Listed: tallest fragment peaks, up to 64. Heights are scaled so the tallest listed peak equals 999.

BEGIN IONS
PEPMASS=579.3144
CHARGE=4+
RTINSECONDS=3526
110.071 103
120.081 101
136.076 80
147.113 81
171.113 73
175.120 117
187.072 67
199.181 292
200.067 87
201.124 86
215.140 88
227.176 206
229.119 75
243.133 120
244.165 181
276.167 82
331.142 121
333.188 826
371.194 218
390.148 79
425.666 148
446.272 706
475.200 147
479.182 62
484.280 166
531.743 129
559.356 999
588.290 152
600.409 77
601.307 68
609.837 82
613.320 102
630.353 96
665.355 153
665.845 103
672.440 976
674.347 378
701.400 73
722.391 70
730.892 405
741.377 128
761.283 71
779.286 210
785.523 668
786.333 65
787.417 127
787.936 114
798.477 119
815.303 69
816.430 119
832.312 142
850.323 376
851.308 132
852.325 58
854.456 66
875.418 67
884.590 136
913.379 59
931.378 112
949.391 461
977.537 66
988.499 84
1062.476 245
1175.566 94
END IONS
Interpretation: IEQLEQLLEENHQIISHIK
Match probability: 99%
Modifications: none | Calculated monoisotopic mass: 2313.2329 Da | Explained intensity: 19% | Backbone bonds with an ion: 9 of 18 | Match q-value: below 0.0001 | Precursor neutral mass: 2313.228 Da
Fragment matches:
m/z 147.113: y1
m/z 609.837: y10 2+
m/z 674.347: y11 2+
m/z 730.892: y12 2+
m/z 243.133: b2
m/z 371.194: b3
m/z 484.280: b4
m/z 613.320: b5
m/z 741.377: b6
m/z 854.456: b7
m/z 665.355: y11-H2O 2+
m/z 665.845: y11-NH3 2+
m/z 722.391: y12-NH3 2+
m/z 215.140: a2
m/z 110.071: immonium H
Probable second peptide in the scan: TTM(+15.99)EGQDAVIIILGTR [z=3] - y1 175.120, y2 276.167, y3 333.188, y4 446.272, b4 479.182, y5 559.356, y6 672.440, b7 779.286, y7 785.523, b8 850.323, y8 884.590, b9 949.391, b10 1062.476, b11 1175.566

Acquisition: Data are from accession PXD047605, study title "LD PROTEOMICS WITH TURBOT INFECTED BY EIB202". Taxon: Scophthalmus maximus. Conditions of this sample: material: liver lipid droplets; time: 48 hours post-injection; treatment: PBS injection (control). Digestion of the proteins employed trypsin. MS instrument: Q Exactive HF | fragmentation: HCD.